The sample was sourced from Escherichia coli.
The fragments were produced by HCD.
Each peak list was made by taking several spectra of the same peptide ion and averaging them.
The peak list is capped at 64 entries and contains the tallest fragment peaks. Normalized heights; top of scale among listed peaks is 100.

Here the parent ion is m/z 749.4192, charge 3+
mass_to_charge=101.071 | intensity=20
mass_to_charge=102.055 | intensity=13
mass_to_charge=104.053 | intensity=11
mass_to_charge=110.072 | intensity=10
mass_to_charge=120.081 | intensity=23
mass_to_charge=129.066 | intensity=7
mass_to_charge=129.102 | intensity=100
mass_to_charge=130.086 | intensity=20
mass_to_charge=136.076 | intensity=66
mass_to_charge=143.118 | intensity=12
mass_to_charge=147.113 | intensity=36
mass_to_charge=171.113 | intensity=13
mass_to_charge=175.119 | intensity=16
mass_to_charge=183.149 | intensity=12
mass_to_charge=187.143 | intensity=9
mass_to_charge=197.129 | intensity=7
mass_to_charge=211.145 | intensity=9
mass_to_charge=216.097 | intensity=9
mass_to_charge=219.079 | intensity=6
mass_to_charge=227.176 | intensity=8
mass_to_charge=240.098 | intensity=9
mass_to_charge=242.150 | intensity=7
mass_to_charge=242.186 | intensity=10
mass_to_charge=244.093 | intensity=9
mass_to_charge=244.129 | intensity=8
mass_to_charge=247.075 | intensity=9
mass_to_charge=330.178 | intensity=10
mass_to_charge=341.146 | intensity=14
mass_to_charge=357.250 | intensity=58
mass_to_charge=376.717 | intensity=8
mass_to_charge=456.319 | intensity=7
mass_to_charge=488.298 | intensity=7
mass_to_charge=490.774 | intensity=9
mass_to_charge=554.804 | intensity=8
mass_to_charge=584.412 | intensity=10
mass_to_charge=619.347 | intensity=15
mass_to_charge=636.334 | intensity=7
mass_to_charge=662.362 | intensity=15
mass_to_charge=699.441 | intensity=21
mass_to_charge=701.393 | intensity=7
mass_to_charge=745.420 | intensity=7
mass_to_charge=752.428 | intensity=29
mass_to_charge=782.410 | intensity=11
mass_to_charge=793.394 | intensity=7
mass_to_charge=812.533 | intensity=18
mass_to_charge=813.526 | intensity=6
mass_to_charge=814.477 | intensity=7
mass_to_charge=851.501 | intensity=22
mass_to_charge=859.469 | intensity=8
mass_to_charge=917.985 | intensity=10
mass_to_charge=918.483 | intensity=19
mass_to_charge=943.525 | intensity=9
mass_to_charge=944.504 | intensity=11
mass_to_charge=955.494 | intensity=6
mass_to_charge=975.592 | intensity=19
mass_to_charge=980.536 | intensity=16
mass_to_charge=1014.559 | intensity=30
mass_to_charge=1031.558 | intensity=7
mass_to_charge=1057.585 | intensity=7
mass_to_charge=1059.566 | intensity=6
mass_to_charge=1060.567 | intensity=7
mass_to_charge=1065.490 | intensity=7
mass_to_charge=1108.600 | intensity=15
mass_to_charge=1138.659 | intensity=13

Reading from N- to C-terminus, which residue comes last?
That is lysine (K).

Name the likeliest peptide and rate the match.
LGIKPDQVEQYYIDKVPLK (confidence 99%)

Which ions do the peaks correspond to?
imm. Q = 101.071; imm. E = 102.055; y(1)-H2O = 129.102; y(1)-NH3 = 130.086; imm. Y = 136.076; a(2) = 143.118; y(1) = 147.113; b(2) = 171.113; internal-PL-CO = 183.149; internal-VP = 197.129; internal-PL = 211.145; internal-DQ-CO = 216.097; y(2)-H2O = 242.186; internal-DQ = 244.093; internal-DK = 244.129; internal-PDQ = 341.146; y(3) = 357.250; b(7) 2+ = 376.717; y(4) = 456.319; y(8) 2+ = 488.298; b(9) 2+ = 490.774; b(10) 2+ = 554.804; y(5) = 584.412; b(11) 2+ = 636.334; y(6) = 699.441; b(7) = 752.428; b(8) = 851.501; y(15) 2+ = 917.985; y(15) 2+ iso1 = 918.483; y(8) = 975.592; b(9) = 980.536; b(10) = 1108.600; y(9) = 1138.659